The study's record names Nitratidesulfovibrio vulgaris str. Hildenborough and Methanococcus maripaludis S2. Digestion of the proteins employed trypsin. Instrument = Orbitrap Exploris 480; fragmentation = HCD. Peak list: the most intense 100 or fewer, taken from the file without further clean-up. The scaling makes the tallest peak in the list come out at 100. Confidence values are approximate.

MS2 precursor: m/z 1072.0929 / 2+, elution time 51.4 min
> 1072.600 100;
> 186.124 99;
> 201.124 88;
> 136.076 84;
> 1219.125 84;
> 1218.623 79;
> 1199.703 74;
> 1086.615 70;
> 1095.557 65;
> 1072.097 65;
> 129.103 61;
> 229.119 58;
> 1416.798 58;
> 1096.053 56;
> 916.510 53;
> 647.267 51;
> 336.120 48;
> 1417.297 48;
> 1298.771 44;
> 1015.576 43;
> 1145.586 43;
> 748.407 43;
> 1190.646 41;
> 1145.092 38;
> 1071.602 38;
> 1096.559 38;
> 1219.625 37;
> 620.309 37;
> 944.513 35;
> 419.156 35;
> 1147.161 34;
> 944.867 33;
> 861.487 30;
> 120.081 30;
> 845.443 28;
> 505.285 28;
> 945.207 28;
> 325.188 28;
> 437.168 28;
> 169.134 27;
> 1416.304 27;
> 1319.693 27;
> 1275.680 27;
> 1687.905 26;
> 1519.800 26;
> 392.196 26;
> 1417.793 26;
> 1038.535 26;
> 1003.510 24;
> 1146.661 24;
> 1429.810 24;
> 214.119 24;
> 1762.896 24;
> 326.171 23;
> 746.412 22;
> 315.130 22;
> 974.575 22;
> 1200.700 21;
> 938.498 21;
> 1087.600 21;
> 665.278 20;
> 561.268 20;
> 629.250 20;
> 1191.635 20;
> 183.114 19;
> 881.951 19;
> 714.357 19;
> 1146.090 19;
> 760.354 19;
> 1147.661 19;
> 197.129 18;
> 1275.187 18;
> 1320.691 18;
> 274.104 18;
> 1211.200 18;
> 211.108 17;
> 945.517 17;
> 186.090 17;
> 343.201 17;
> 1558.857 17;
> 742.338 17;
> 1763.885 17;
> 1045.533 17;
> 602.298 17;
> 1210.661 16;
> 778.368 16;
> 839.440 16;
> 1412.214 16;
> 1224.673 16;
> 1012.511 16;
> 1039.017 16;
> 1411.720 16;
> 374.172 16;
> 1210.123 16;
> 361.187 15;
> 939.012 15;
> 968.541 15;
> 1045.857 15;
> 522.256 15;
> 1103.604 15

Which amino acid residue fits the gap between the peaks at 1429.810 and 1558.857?
Here the gap is 129.047, a match for glutamate (E) with its residue mass of 129.043.

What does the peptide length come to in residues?
It has 21 residues.

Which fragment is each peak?
a2 (129.103), b4-H2O (325.188), b4 (343.201), b7 (714.357), y7 (746.412), y9 (916.510), y10 (1015.576), p^2 (1072.097), p^2 13C (1072.600), y11 (1086.615), y12 (1199.703), y12 13C (1200.700), y13 (1298.771), y14 (1429.810), y15 (1558.857), y16 (1687.905)

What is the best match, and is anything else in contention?
GVSVIEEMVLAVAVTTGDKPK
Conf.: 85%

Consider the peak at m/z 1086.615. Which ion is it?
m/z 1086.615: y11, the last 11 residues (AVAVTTGDKPK), charge 1+.